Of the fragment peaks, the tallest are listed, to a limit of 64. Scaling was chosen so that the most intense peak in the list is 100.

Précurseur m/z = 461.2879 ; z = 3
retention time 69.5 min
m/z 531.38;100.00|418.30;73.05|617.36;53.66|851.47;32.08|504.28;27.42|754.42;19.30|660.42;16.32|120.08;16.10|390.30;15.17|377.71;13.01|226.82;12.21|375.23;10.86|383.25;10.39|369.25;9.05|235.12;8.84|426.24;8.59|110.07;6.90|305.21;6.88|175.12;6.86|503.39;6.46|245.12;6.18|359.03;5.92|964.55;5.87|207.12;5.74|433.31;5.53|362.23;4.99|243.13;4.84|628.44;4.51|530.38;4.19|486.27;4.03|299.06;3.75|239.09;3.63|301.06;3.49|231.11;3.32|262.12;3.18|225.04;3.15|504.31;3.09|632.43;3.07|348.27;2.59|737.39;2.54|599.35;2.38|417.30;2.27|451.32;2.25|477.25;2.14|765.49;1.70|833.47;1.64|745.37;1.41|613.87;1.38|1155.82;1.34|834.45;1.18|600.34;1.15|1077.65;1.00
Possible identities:
1. (tmtpro)-LLPHLEISR [80%]
2. (tmtpro)-LLPHIEISR [20%]
I/L variants: identical fragment masses.
Observed mass: 1380.842 Da
Assignments under the best match:
* 531.38 = b2
* 418.30 = b1
* 617.36 = y5
* 851.47 = y7
* 504.28 = y4
* 754.42 = y6
* 390.30 = a1
* 377.71 = y6(2+)
* 375.23 = y3
* 383.25 = b4(2+)
* 235.12 = internal-PH
* 426.24 = y7(2+)
* 110.07 = imm. H
* 305.21 = tag ion
* 175.12 = y1
* 503.39 = a2
* 245.12 = y2-NH3
* 964.55 = y8
* 207.12 = internal-PH-CO
* 243.13 = internal-LE
* 628.44 = b3
* 486.27 = y4-H2O
* 504.31 = b6(2+)
* 737.39 = y6-NH3
* 599.35 = y5-H2O
* 477.25 = internal-PHLE
* 765.49 = b4
* 833.47 = y7-H2O
* 834.45 = y7-NH3
* 600.34 = y5-NH3

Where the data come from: The protease used was trypsin. Run on Orbitrap Fusion Lumos.